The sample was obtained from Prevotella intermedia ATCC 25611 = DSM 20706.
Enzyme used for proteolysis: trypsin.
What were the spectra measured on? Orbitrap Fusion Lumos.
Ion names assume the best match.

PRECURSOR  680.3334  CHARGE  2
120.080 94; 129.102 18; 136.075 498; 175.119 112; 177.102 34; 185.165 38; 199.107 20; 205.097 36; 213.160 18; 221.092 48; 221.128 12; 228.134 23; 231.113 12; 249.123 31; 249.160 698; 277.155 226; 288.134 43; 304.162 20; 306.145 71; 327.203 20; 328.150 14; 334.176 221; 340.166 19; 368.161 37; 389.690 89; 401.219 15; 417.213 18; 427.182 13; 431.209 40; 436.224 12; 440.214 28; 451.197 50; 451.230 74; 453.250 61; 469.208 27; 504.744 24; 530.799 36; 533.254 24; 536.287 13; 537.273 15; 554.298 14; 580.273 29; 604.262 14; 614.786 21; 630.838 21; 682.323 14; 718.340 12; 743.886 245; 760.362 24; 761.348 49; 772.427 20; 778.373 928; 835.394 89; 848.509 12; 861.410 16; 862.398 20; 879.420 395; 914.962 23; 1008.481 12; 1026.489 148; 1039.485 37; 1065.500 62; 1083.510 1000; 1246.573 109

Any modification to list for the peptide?
No reportable modification.

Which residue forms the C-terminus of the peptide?
Arginine, i.e. R.

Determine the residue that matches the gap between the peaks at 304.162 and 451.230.
Gap: 147.068 | Match: phenylalanine (F) | Residue mass: 147.068

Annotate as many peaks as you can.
{"y1": 175.12, "y2": 304.16, "y3": 451.23, "y4": 580.27, "y6": 778.37, "y6(2+)": 389.69, "y7": 879.42, "y7(2+)": 440.21, "y8": 1026.49, "y9": 1083.51, "y10": 1246.57, "b2": 277.16, "b3": 334.18, "y6-H2O": 760.36, "y6-NH3": 761.35, "y7-H2O": 861.41, "y7-NH3": 862.40, "y7-H2O(2+)": 431.21, "y8-H2O": 1008.48, "y8-H2O(2+)": 504.74, "y9-H2O": 1065.50, "y9-H2O(2+)": 533.25, "y10-H2O(2+)": 614.79, "a2": 249.16, "int GF-CO": 177.10, "int TP": 199.11, "int GF": 205.10, "int YG": 221.09, "int FT-CO": 221.13, "int FT-H2O": 231.11, "int FT": 249.12, "int GFT-H2O": 288.13, "int GFT": 306.15, "int PTE": 328.15, "int YGF": 368.16, "int YGFT": 469.21, "int PTEFE": 604.26, "imm(F)": 120.08, "imm(Y)": 136.08}

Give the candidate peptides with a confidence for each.
LYGFTPTEFER (prob. 0.99)